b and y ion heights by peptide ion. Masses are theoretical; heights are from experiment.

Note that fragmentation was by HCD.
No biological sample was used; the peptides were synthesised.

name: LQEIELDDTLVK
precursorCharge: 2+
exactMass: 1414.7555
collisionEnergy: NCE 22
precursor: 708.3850
mz_array: [147.113,242.150,246.181,359.265,371.193,460.313,484.277,575.340,587.814,613.319,651.843,690.367,726.403,803.451,932.494,1045.578,1174.620,1269.657]
intensity_array: [9,100,4,1,53,4,19,4,1,9,13,16,4,18,32,24,57,1]
assignment: ["y1","b2","y2","y3","b3","y4","b4","y5","y10++","b5","y11++","y6","b6","y7","y8","y9","y10","b11"]

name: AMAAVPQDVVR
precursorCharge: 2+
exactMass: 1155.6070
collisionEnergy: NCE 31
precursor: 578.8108
mz_array: [175.119,203.085,274.122,345.159,357.201,373.256,406.735,444.228,488.283,616.341,713.394,812.462,883.500,954.537]
intensity_array: [3,15,24,21,11,4,1,3,1,2,100,14,13,21]
assignment: ["y1","b2","b3","b4","y6++","y3","y7++","b5","y4","y5","y6","y7","y8","y9"]

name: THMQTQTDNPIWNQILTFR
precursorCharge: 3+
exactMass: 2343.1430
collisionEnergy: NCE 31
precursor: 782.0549
mz_array: [175.119,239.114,322.187,370.154,423.235,472.201,498.213,529.222,536.319,577.748,599.261,644.364,649.403,727.319,777.462,828.367,891.505,943.394,1057.437,1077.584,1190.668,1267.574,1287.721]
intensity_array: [17,14,11,7,28,2,12,17,34,11,7,15,19,19,19,4,58,16,61,100,3,14,10]
assignment: ["y1","b2","y2","b3","y3","b8++","b4","b9++","y4","b10++","b5","y10++","y5","b6","y6","b7","y7","b8","b9","y8","y9","b11","y10"]

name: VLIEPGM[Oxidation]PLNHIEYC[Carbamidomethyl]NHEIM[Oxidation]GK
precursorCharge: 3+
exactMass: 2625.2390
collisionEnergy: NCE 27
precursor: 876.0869
mz_array: [204.134,213.160,326.244,351.170,455.286,464.254,593.296,830.864,844.398,935.932,1004.429,1009.450,1037.961,1086.487,1151.008,1207.551,1264.093,1296.535,1409.619]
intensity_array: [1,50,21,2,14,3,2,2,2,17,1,2,5,100,14,20,2,3,2]
assignment: ["y2","b2","b3","y3","b4","y4","y5","y13++","y7","y15++","y8","y16++","y17++","y18++","y19++","y20++","y21++","y10","y11"]

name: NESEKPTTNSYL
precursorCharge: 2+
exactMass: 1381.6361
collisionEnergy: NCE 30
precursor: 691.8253
mz_array: [132.102,244.093,295.165,331.125,460.167,501.230,544.746,588.262,795.388,923.483,1001.453,1088.485,1139.558]
intensity_array: [32,100,75,18,16,25,33,12,16,22,29,65,49]
assignment: ["y1","b2","y2","b3","b4","b9++","b10++","b5","y7","y8","b9","b10","y10"]

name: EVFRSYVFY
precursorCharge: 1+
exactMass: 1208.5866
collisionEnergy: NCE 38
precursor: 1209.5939
mz_array: [182.081,229.118,329.150,376.187,428.218,532.288,619.320,782.383,834.414,881.452,981.483,1028.520,1080.551]
intensity_array: [4,100,33,17,4,87,29,24,11,28,10,41,26]
assignment: ["y1","b2","y2","b3","y3","b4","b5","b6","y6","b7","y7","b8","y8"]

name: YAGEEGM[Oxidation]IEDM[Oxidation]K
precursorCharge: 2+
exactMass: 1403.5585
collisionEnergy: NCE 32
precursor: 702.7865
mz_array: [147.113,235.108,292.129,294.148,409.175,421.172,428.183,492.704,538.218,550.214,557.226,585.736,607.236,621.255,651.302,754.271,798.337,855.359,867.355,984.401,996.398,1111.425,1170.465,1241.502]
intensity_array: [12,100,43,61,41,14,2,4,44,6,2,5,1,8,28,3,8,46,2,30,1,2,43,11]
assignment: ["y1","b2","b3","y2","y3","b4","y7++","y8++","y4","b5","y9++","y10++","b6","y11++","y5","b7","y6","y7","b8","y8","b9","b10","y10","y11"]

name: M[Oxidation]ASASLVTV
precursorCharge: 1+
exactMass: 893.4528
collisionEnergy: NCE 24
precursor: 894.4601
mz_array: [219.080,219.134,306.112,318.202,377.149,464.181,518.318,577.265,676.333,777.381]
intensity_array: [5,2,3,1,9,13,2,46,100,32]
assignment: ["b2","y2","b3","y3","b4","b5","y5","b6","b7","b8"]

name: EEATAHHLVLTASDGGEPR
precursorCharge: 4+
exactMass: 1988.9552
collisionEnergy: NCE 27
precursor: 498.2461
mz_array: [136.589,175.119,229.622,258.132,259.092,272.172,315.646,330.130,359.162,401.214,445.212,458.236,492.576,494.746,515.257,551.288,601.812,630.284,637.330,680.846,717.316,889.416,988.485,1101.569]
intensity_array: [3,11,2,9,11,100,13,2,8,19,15,43,13,39,85,33,21,55,15,8,23,10,10,3]
assignment: ["y2++","y1","y4++","y5++","b2","y2","y6++","b3","y7++","y3","b8++","y4","b14+++","b9++","y5","b10++","b11++","y6","b12++","b13++","y7","b8","b9","b10"]

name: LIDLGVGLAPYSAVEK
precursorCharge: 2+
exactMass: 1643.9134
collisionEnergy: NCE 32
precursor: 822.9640
mz_array: [147.113,227.175,276.155,342.202,375.224,446.261,455.286,512.308,533.293,611.376,668.398,696.356,781.482,793.409,852.519,864.446,977.530,1034.552,1133.620,1190.642,1303.726,1418.753]
intensity_array: [5,30,7,100,9,11,3,13,21,4,10,4,2,99,2,54,16,89,19,41,7,13]
assignment: ["y1","b2","y2","b3","y3","y4","b4","b5","y5","b6","b7","y6","b8","y7","b9","y8","y9","y10","y11","y12","y13","y14"]

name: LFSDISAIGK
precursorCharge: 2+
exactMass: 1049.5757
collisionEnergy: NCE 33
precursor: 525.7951
mz_array: [147.113,204.134,261.160,317.218,348.192,388.255,463.219,475.287,588.372,703.398,734.372,790.430,937.499]
intensity_array: [15,20,24,18,2,9,3,21,17,15,3,100,31]
assignment: ["y1","y2","b2","y3","b3","y4","b4","y5","y6","y7","b7","y8","y9"]

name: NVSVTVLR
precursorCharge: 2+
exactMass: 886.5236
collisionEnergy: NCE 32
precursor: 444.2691
mz_array: [175.119,214.119,288.203,301.151,387.271,488.319,587.388,674.420]
intensity_array: [40,12,7,3,4,19,14,100]
assignment: ["y1","b2","y2","b3","y3","y4","y5","y6"]

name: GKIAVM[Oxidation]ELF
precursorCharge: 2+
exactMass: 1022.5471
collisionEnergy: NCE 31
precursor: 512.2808
mz_array: [166.086,186.124,279.170,299.208,308.678,370.245,469.313,616.349,745.391,858.475]
intensity_array: [100,26,17,13,20,21,34,19,95,20]
assignment: ["y1","b2","y2","b3","b6++","b4","b5","b6","b7","b8"]